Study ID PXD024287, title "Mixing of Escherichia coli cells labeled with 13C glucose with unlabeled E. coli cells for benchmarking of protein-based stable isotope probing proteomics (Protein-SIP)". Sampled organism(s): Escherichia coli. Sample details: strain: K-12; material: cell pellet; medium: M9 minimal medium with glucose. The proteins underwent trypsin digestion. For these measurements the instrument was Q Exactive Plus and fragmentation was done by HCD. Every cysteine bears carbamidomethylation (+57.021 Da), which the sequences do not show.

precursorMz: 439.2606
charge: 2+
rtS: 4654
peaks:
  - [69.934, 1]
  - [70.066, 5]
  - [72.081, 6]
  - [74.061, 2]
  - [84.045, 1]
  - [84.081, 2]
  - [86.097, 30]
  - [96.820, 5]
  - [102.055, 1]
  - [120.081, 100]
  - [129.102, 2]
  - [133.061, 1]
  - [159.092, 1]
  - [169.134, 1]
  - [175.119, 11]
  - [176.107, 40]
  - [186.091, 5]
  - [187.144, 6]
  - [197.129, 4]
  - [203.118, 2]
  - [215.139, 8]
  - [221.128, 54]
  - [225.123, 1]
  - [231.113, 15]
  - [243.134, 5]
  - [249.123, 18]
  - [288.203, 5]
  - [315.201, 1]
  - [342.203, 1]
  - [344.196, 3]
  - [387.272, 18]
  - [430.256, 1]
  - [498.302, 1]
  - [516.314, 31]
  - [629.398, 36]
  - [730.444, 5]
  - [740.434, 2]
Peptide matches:
1. FTLEVLR (confidence 99%)
Modified residues: none
Elemental formula: C41H68N10O11
Calculated mass: 876.5069 Da
Precursor mass error: -0.3 ppm
From protein: Protein SopB (sopB, P62559)
Species: Escherichia coli
Measured neutral mass: 876.507 Da
Order taken from the database: none
Fragment matches: 120.081 [immonium F], 221.128 [a2], 629.398 [y5], 516.314 [y4], 86.097 [immonium L/I], 249.123 [b2], 387.272 [y3], 231.113 [b2-H2O], 175.119 [y1], 215.139 [int(TL)], 72.081 [immonium V], 187.144 [int(TL-CO)], 243.134 [int(LE)], 730.444 [y6], 288.203 [y2], 197.129 [int(TL-H2O)], 344.196 [b3-H2O], 74.061 [immonium T], 102.055 [immonium E], 84.045 [immonium E-H2O], 342.203 [int(LEV)], 430.256 [parent-H2O 2+], 498.302 [y4-H2O], 225.123 [int(LE-H2O)], 315.201 [y5 2+]